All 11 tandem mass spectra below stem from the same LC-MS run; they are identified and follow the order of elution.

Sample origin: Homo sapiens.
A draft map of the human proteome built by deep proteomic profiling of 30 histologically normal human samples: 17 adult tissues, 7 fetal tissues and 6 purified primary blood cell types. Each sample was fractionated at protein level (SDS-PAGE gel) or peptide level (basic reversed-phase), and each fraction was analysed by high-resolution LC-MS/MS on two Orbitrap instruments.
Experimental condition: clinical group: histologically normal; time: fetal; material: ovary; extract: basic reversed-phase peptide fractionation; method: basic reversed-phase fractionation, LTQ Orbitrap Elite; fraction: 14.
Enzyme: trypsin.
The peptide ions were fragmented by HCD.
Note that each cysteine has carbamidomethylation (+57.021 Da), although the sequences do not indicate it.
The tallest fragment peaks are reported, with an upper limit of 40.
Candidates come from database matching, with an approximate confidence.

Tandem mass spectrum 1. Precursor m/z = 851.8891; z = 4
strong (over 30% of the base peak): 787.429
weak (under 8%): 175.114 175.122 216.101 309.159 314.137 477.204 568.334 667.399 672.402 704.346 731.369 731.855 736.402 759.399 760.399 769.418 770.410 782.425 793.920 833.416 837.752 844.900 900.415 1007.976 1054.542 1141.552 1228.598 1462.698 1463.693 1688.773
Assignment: TNSDSALHQSTM[Oxidation]TPTQPESFSSGSQDVHQKR (prob. 0.90)
Protein match: CREB-regulated transcription coactivator 1 (CRTC1, Q6UUV9); Position in protein: 149-179
Peaks accounted for:
m/z 175.122: y1
m/z 216.101: b2
m/z 568.334: y4
m/z 667.399: y5
m/z 731.855: y13++
m/z 782.425: y6
m/z 844.900: y15++
m/z 900.415: y16-NH3++
m/z 1007.976: y18++
m/z 1054.542: y9
m/z 1141.552: y10
m/z 1228.598: y11
m/z 1462.698: y13
m/z 1463.693: y13 isotope
m/z 1688.773: y15

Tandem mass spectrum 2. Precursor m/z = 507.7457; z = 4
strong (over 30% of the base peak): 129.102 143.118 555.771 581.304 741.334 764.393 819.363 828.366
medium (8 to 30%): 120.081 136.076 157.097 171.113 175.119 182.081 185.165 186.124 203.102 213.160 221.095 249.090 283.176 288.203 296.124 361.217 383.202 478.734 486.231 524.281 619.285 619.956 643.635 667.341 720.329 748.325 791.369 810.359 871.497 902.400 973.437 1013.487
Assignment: VAFERGEEPGKSCGYSVR (prob. 0.99)
Protein match: ATP-dependent RNA helicase A (DHX9, Q08211); Position in protein: 457-474
Peaks accounted for:
m/z 120.081: imm F
m/z 136.076: imm Y
m/z 143.118: a2
m/z 171.113: b2
m/z 175.119: y1
m/z 186.124: internal GK
m/z 283.176: internal PGK
m/z 361.217: y3
m/z 478.734: y8++
m/z 524.281: y4
m/z 555.771: y10++
m/z 581.304: y5
m/z 619.956: y16+++
m/z 643.635: y17+++
m/z 741.334: y6
m/z 791.369: y14++
m/z 810.359: y7-H2O
m/z 828.366: y7
m/z 1013.487: y9

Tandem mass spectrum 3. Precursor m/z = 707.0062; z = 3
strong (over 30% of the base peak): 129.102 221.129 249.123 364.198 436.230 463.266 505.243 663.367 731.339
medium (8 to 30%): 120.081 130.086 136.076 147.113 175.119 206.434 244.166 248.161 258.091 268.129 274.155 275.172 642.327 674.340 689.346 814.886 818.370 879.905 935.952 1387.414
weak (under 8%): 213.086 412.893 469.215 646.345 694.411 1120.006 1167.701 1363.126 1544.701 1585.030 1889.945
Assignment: TFLESKEELSHSPEPCTK (prob. 0.90)
Protein match: Lysine-specific demethylase 5C (KDM5C, P41229); Position in protein: 290-307
Peaks accounted for:
m/z 120.081: imm F
m/z 129.102: y1-H2O
m/z 130.086: y1-NH3
m/z 147.113: y1
m/z 221.129: a2
m/z 248.161: y2
m/z 249.123: b2
m/z 258.091: internal PC
m/z 469.215: y8-H2O++
m/z 505.243: y4
m/z 689.346: b6-NH3
m/z 731.339: y6
m/z 814.886: y14++
m/z 818.370: y7
m/z 935.952: y16++

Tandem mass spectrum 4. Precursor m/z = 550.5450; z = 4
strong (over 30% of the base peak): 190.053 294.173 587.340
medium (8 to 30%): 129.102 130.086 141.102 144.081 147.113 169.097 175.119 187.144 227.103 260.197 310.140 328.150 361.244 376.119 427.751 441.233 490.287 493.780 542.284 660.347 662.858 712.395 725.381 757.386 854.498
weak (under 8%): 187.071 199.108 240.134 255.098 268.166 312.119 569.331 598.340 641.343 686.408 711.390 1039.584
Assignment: [Acetyl]-M[Oxidation]EGVEEKKKEVPAVPETLK (prob. 0.99)
Protein match: Large ribosomal subunit protein uL30 (RPL7, P18124); Position in protein: 1-19
Peaks accounted for:
m/z 129.102: y1-H2O
m/z 130.086: y1-NH3
m/z 141.102: internal PA-CO
m/z 147.113: y1
m/z 169.097: internal PA
m/z 187.071: internal EG
m/z 190.053: b1
m/z 199.108: internal PE-CO
m/z 227.103: internal PE
m/z 255.098: b2-CH4SO
m/z 260.197: y2
m/z 268.166: internal VPA
m/z 294.173: y5++
m/z 310.140: internal PET-H2O
m/z 312.119: b3-CH4SO
m/z 328.150: internal PET
m/z 361.244: y3
m/z 376.119: b3
m/z 427.751: y8++
m/z 441.233: internal PETL
m/z 490.287: y4
m/z 569.331: y5-H2O
m/z 587.340: y5
m/z 686.408: y6
m/z 757.386: b13++
m/z 854.498: y8

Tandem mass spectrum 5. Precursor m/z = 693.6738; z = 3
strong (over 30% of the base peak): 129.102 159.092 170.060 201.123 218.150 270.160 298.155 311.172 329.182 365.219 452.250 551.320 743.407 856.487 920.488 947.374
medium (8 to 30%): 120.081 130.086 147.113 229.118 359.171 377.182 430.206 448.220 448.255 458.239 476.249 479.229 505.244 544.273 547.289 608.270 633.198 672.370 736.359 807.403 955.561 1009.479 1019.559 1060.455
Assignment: WKDSDEADLVLAKEANM[Oxidation]K (prob. 0.99)
Protein match: Chromobox protein homolog 3 (CBX3, Q13185); Position in protein: 142-159
Peaks accounted for:
m/z 129.102: y1-H2O
m/z 130.086: y1-NH3
m/z 147.113: y1
m/z 159.092: imm W
m/z 298.155: b2-NH3
m/z 311.172: internal AKE-H2O
m/z 329.182: internal AKE
m/z 430.206: b3
m/z 479.229: y4
m/z 544.273: y5-CH4SO
m/z 608.270: y5
m/z 672.370: y6-CH4SO
m/z 736.359: y6
m/z 743.407: y7-CH4SO
m/z 807.403: y7
m/z 856.487: y8-CH4SO
m/z 920.488: y8
m/z 947.374: b8
m/z 955.561: y9-CH4SO
m/z 1019.559: y9
m/z 1060.455: b9

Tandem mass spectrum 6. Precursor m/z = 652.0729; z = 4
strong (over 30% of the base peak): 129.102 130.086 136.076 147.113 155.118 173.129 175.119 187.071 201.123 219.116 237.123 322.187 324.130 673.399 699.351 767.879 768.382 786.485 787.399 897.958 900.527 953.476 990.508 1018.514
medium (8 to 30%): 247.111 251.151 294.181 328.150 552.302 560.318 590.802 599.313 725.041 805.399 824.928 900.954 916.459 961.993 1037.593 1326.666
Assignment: M[Oxidation]VADHLQFLHAECHNIIRQEK (prob. 0.99)
Protein match: Cullin-2 (CUL2, Q13617); Position in protein: 270-290
Peaks accounted for:
m/z 129.102: y1-H2O
m/z 130.086: y1-NH3
m/z 147.113: y1
m/z 187.071: internal AD
m/z 219.116: a2
m/z 247.111: b2
m/z 251.151: internal HL
m/z 322.187: internal LHA
m/z 324.130: internal ADH
m/z 560.318: y4
m/z 590.802: y9-NH3++
m/z 599.313: y9++
m/z 673.399: y5
m/z 699.351: y11++
m/z 725.041: y17+++
m/z 767.879: y12++
m/z 768.382: y12++ isotope
m/z 786.485: y6
m/z 897.958: y14++
m/z 900.527: y7
m/z 953.476: y15-NH3++
m/z 961.993: y15++
m/z 1037.593: y8
m/z 1326.666: y10

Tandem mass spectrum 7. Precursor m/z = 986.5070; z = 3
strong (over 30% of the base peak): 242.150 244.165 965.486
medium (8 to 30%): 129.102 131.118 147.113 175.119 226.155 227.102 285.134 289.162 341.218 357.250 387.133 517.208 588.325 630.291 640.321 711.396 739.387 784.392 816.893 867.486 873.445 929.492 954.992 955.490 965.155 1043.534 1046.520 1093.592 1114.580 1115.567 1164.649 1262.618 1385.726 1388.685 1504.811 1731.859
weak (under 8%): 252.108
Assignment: LQFHNVKPECLEAYNKICQEVLPK (prob. 0.90)
Protein match: Protein NipSnap homolog 2 (NIPSNAP2, O75323); Position in protein: 76-99
Peaks accounted for:
m/z 129.102: y1-H2O
m/z 147.113: y1
m/z 226.155: y2-H2O
m/z 242.150: b2
m/z 244.165: y2
m/z 357.250: y3
m/z 387.133: internal PEC
m/z 517.208: internal CQEV
m/z 640.321: b5
m/z 711.396: a6
m/z 739.387: b6
m/z 867.486: b7
m/z 873.445: y7

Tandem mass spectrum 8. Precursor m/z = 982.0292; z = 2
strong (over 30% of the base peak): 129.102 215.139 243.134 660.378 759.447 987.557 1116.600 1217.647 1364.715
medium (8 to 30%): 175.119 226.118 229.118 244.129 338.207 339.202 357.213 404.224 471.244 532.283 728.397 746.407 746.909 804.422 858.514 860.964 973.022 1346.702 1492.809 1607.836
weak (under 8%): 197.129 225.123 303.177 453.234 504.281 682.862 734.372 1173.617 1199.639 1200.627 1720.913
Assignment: EILDKFTEEVVKQTQR (prob. 0.99)
Protein match: 4-trimethylaminobutyraldehyde dehydrogenase (ALDH9A1, P49189); Position in protein: 299-314
Peaks accounted for:
m/z 175.119: y1
m/z 215.139: a2
m/z 225.123: b2-H2O
m/z 229.118: internal LD
m/z 243.134: b2
m/z 244.129: internal DK
m/z 303.177: y2
m/z 338.207: b3-H2O
m/z 357.213: internal LDK
m/z 404.224: y3
m/z 453.234: b4-H2O
m/z 471.244: b4
m/z 504.281: internal LDKF
m/z 532.283: y4
m/z 660.378: y5
m/z 682.862: y11++
m/z 728.397: b6-H2O
m/z 746.407: b6
m/z 746.909: y12++
m/z 759.447: y6
m/z 804.422: y13++
m/z 858.514: y7
m/z 860.964: y14++
m/z 973.022: parent-H2O++
m/z 987.557: y8
m/z 1116.600: y9
m/z 1199.639: y10-H2O
m/z 1200.627: y10-NH3
m/z 1217.647: y10
m/z 1346.702: y11-H2O
m/z 1364.715: y11
m/z 1492.809: y12
m/z 1607.836: y13
m/z 1720.913: y14

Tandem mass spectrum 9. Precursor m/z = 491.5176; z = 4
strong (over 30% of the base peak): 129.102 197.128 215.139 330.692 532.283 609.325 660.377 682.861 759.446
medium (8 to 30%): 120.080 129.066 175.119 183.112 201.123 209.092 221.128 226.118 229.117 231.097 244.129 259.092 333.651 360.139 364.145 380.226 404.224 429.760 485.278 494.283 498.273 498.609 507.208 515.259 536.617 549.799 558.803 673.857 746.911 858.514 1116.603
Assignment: EILDKFTEEVVKQTQR (prob. 0.99)
Protein match: 4-trimethylaminobutyraldehyde dehydrogenase (ALDH9A1, P49189); Position in protein: 299-314
Peaks accounted for:
m/z 120.080: imm F
m/z 175.119: y1
m/z 201.123: internal LD-CO
m/z 215.139: a2
m/z 229.117: internal LD
m/z 231.097: internal TE
m/z 244.129: internal DK
m/z 259.092: internal EE
m/z 330.692: y5++
m/z 360.139: internal TEE
m/z 380.226: y6++
m/z 404.224: y3
m/z 429.760: y7++
m/z 485.278: y8-H2O++
m/z 494.283: y8++
m/z 498.273: y12+++
m/z 498.609: y12+++ isotope
m/z 507.208: internal FTEE
m/z 515.259: y4-NH3
m/z 532.283: y4
m/z 536.617: y13+++
m/z 549.799: y9-H2O++
m/z 558.803: y9++
m/z 609.325: y10++
m/z 660.377: y5
m/z 673.857: y11-H2O++
m/z 682.861: y11++
m/z 746.911: y12++
m/z 759.446: y6
m/z 858.514: y7
m/z 1116.603: y9

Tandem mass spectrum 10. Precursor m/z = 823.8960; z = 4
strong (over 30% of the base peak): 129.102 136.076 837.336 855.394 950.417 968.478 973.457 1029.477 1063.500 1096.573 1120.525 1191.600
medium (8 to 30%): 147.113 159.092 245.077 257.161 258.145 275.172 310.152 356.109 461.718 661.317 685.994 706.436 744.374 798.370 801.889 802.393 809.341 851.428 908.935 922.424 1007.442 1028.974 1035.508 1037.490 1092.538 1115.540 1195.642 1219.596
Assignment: SDYDREALLGVQEDVDEYVKLGHEEQQK (prob. 0.99)
Protein match: Reticulocalbin-2 (RCN2, Q14257); Position in protein: 37-64
Peaks accounted for:
m/z 129.102: y1-H2O
m/z 136.076: imm Y
m/z 147.113: y1
m/z 245.077: internal ED
m/z 257.161: y2-H2O
m/z 258.145: y2-NH3
m/z 275.172: y2
m/z 661.317: y5
m/z 744.374: y12++
m/z 798.370: y6
m/z 801.889: y13++
m/z 802.393: y13++ isotope
m/z 809.341: a7
m/z 837.336: b7
m/z 851.428: y14++
m/z 855.394: y7
m/z 908.935: y15++
m/z 922.424: a8
m/z 950.417: b8
m/z 968.478: y8
m/z 973.457: y16++
m/z 1028.974: y17-NH3++
m/z 1029.477: y17-NH3++ isotope
m/z 1035.508: a9
m/z 1037.490: y17++
m/z 1063.500: b9
m/z 1096.573: y9
m/z 1115.540: y19++
m/z 1120.525: b10
m/z 1191.600: a11
m/z 1195.642: y10
m/z 1219.596: b11

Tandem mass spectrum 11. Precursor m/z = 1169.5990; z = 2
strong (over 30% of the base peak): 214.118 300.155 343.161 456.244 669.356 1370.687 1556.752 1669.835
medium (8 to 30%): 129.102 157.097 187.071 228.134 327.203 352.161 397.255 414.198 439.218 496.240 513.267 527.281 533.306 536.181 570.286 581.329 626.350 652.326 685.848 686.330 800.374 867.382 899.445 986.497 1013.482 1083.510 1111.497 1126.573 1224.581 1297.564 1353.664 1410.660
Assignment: [Carbamyl]-LGEINVIGEPFLNVNCEHIK (prob. 0.99)
Protein match: DNA replication licensing factor MCM4 (MCM4, P33991); Position in protein: 197-216
Peaks accounted for:
m/z 129.102: a1
m/z 157.097: b1
m/z 187.071: internal GE
m/z 214.118: b2
m/z 228.134: internal IN
m/z 300.155: internal GEI
m/z 327.203: internal INV
m/z 343.161: b3
m/z 397.255: y3
m/z 414.198: internal GEIN
m/z 456.244: b4
m/z 570.286: b5
m/z 652.326: b6-NH3
m/z 669.356: b6
m/z 685.848: y11++
m/z 686.330: y5
m/z 800.374: y6
m/z 899.445: y7
m/z 1013.482: y8
m/z 1126.573: y9
m/z 1353.664: y11-NH3
m/z 1370.687: y11
m/z 1556.752: y13
m/z 1669.835: y14